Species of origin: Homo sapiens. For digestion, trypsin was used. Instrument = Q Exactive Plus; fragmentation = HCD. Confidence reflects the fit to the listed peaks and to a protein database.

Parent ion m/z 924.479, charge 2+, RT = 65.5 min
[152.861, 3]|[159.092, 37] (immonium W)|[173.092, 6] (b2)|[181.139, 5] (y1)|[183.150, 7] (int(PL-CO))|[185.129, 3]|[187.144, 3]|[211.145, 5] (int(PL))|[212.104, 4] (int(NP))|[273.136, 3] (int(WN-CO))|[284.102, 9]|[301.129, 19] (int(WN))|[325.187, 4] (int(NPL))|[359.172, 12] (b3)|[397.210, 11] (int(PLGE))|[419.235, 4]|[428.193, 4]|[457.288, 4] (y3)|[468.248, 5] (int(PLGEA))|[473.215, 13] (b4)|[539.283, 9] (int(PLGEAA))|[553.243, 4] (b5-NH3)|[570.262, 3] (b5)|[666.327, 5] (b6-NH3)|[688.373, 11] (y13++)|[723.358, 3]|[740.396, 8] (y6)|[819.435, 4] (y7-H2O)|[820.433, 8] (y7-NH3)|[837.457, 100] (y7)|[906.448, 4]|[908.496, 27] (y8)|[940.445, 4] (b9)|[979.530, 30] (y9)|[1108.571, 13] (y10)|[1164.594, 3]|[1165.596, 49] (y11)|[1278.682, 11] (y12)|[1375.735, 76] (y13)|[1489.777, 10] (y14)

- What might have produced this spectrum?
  {"TAWNPLGEAAPPGELYR[Label:13C(6)]": "very high, 99%"}

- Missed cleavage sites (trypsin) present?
  No missed sites.

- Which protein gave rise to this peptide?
  HIRA-interacting protein 3 (HIRIP3, Q9BW71), residues 509 to 525.

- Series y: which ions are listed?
  y1, y3, y6, y7, y8, y9, y10, y11, y12, y13 and y14.